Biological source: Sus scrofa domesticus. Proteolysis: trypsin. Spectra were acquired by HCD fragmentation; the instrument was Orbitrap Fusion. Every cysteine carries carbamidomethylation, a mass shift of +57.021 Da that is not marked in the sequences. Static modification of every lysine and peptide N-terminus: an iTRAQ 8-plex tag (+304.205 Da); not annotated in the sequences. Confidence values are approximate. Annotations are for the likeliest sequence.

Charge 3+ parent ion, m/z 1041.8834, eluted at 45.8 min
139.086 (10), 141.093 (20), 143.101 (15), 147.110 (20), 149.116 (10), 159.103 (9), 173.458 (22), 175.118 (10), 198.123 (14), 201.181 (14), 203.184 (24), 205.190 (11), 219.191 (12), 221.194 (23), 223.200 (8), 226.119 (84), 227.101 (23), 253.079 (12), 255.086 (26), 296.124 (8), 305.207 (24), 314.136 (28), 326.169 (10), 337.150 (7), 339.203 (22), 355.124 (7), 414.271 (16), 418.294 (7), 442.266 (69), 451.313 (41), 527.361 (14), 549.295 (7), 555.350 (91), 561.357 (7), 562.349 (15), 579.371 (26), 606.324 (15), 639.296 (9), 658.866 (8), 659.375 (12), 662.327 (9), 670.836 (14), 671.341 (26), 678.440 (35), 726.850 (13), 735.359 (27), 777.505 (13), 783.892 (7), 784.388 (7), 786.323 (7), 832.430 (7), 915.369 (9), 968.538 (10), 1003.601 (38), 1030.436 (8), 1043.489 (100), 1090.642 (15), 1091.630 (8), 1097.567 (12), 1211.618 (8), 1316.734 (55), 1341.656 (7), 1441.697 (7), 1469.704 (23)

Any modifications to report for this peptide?
No reportable modification.

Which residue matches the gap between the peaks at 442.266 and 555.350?
Gap of 113.084 observed, consistent with residue mass 113.084 for leucine or isoleucine (L/I).

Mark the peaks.
451.313: y1, 579.371: y2, 678.440: y3, 777.505: y4, 1003.601: y6, 1090.642: y7, 1316.734: y9, 658.866: y9++, 442.266: b1, 555.350: b2, 968.538: b6, 1097.567: b7, 549.295: b7++, 1211.618: b8, 606.324: b8++, 670.836: b9++, 1469.704: b10, 735.359: b10++, 783.892: b11++, 561.357: y2-H2O, 562.349: y2-NH3, 662.327: b9-NH3++, 726.850: b10-NH3++, 414.271: a1, 527.361: a2, 198.123: int PQ-CO, 226.119: int PQ, 227.101: int EP, 326.169: int PEV, 639.296: int PESPEV, 784.388: b11++ 13C

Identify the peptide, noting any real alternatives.
- HLPSTQENEEPQLPESPEVVQK (prob. 99%)

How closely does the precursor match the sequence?
The m/z calculates to 1041.8855, so the error is -2.0 ppm.

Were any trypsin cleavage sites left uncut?
None present.

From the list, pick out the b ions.
b1, b2, b6, b7, b8, b9, b10 and b11.

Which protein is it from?
Cardiomyopathy-associated protein 5 (CMYA5, A0A8D0USL1), residues 2591 to 2612; the same sequence is also encoded elsewhere (other genes: 3).